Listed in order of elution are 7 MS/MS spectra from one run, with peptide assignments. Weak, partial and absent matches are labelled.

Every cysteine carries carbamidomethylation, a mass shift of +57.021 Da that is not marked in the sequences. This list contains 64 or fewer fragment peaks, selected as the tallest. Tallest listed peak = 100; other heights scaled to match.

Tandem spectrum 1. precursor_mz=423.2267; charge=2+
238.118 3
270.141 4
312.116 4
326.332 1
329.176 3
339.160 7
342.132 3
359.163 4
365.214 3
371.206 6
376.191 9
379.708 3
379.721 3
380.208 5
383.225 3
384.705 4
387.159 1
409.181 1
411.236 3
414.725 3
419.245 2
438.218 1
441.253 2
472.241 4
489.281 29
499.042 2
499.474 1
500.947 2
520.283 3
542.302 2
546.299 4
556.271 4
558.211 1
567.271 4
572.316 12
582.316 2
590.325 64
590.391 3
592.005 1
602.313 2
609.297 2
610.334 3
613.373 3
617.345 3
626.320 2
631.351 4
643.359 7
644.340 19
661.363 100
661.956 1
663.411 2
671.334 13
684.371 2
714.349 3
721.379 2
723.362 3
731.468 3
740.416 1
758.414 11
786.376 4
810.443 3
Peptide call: unidentified

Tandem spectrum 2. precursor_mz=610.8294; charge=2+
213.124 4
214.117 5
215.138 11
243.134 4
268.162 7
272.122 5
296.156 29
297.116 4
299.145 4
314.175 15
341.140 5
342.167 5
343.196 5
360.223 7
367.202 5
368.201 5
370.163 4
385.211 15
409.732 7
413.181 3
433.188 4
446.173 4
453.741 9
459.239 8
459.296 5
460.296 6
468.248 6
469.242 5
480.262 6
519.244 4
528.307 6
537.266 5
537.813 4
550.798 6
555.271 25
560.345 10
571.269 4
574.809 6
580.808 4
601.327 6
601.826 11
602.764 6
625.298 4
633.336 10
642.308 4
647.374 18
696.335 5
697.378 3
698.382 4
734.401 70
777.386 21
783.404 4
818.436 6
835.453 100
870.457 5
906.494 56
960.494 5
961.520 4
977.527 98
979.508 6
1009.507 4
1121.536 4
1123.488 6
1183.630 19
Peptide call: none found

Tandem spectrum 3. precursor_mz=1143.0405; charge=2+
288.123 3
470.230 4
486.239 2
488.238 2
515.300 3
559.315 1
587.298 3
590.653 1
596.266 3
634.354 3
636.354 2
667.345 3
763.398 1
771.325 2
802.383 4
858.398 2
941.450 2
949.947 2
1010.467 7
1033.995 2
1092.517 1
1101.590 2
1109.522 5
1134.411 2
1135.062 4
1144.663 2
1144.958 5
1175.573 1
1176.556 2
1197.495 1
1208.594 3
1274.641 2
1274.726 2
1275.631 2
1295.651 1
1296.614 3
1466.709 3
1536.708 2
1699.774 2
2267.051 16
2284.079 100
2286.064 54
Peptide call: not identified
A peptide near this m/z would explain some peaks: TADVTVSGSGNSVVSCETSLTGR/2 at m/z 1142.53, with b5 488.238, y6 634.354, y7 763.398, y10 1109.522, y11 1208.594

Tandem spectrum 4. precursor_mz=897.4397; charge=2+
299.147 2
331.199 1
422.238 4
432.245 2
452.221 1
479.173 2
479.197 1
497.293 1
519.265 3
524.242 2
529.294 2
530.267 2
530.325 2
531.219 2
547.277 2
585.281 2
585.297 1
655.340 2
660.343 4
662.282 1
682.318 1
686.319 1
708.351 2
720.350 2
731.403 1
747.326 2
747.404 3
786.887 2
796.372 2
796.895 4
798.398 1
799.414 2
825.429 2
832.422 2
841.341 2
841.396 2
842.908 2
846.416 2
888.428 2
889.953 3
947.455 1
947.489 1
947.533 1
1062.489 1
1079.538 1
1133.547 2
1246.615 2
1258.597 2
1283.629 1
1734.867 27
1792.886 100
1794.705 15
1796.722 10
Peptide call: unknown
A peptide near this m/z would explain some peaks: TTKTDLADNTFYQFK/2 at m/z 896.94, with b3 331.199, y3 422.238, b4 432.245, b8 846.416, y8 1062.489, y10 1246.615

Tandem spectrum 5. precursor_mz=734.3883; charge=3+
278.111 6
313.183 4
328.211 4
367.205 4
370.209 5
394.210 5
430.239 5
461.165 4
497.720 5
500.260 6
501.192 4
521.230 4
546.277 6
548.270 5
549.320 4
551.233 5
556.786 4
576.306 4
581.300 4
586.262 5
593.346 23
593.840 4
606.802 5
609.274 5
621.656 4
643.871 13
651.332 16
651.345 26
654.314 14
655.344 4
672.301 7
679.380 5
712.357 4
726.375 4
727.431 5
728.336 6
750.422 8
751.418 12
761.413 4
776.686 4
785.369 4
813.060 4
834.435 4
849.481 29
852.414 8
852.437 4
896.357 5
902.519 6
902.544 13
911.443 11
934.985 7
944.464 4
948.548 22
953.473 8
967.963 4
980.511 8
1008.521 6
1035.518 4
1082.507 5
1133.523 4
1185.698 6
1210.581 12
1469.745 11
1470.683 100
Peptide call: no reliable match

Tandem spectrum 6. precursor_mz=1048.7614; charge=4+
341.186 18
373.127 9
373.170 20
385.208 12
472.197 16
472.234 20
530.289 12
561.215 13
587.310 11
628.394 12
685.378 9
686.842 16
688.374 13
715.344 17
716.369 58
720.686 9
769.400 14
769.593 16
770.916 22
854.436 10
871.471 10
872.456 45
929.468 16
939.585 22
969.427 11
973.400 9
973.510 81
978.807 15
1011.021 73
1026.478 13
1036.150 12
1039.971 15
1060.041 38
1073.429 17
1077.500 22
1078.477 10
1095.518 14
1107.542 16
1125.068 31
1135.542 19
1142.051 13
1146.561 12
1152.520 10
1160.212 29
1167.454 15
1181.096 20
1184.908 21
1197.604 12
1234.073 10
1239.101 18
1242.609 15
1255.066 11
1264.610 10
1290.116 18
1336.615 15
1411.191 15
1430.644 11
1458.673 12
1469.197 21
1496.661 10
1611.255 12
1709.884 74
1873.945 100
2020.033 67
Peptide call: unknown

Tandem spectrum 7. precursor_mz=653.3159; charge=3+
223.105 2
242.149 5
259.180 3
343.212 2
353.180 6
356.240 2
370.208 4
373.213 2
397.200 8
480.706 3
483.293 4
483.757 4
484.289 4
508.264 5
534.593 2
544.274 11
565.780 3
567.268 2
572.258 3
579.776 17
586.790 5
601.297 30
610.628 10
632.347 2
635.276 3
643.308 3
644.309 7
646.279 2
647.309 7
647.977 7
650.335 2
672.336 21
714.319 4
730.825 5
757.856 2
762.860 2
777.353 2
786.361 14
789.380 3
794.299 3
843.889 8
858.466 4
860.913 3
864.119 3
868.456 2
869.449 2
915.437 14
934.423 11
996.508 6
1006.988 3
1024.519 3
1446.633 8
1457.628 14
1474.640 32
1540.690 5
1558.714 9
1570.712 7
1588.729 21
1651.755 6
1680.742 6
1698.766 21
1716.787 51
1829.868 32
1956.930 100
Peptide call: no peptide assigned

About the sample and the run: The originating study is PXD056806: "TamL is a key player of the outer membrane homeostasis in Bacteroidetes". Material from Flavobacterium johnsoniae was analysed. Recorded for this sample: medium: CYE medium. The digest was prepared with trypsin. Acquisition instrument: timsTOF Pro.